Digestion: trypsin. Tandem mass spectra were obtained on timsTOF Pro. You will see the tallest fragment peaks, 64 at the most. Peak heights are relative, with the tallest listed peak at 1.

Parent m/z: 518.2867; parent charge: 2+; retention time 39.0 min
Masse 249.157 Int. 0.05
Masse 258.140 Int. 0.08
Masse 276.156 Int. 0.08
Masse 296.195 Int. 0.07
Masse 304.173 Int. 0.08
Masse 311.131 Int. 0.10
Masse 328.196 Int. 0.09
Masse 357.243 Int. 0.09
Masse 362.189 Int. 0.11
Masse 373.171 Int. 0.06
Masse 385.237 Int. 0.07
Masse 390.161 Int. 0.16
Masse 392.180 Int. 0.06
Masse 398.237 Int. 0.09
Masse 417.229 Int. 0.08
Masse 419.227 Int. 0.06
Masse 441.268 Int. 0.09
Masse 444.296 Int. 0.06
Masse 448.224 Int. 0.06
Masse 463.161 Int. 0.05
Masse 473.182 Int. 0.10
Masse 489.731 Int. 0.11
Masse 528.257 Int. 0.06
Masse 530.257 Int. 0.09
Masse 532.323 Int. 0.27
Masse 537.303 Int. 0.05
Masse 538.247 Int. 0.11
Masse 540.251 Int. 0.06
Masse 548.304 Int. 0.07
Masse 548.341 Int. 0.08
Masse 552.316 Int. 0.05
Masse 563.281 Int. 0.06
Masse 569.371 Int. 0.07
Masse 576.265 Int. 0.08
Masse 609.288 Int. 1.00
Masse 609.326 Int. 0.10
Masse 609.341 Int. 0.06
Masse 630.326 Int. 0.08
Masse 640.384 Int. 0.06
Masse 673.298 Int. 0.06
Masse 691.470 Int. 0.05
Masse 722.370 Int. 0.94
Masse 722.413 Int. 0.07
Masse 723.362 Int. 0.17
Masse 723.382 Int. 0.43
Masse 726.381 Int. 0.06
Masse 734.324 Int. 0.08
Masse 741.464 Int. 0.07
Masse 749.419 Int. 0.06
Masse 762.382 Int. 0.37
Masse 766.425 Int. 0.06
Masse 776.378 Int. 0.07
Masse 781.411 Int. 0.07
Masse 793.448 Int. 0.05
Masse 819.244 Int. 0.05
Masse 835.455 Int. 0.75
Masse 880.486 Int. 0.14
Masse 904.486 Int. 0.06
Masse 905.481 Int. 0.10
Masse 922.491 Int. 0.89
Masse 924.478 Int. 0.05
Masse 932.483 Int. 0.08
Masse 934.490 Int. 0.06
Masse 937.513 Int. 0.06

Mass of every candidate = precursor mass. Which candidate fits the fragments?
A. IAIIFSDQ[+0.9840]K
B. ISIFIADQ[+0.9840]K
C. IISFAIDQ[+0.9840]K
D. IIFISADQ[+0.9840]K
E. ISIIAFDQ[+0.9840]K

E
Matched b and y ions per candidate: 2 for A, 4 for B, 4 for C, 2 for D and 6 for E.

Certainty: 99%
Fragment annotation:
| m/z | ion |
|---|---|
| 609.288 | y5 |
| 722.370 | y6 |
| 922.491 | y8 |
| 835.455 | y7 |
| 538.247 | y4 |
| 276.156 | y2 |
| 296.195 | b3-H2O |
| 904.486 | y8-H2O |
| 373.171 | y3-H2O |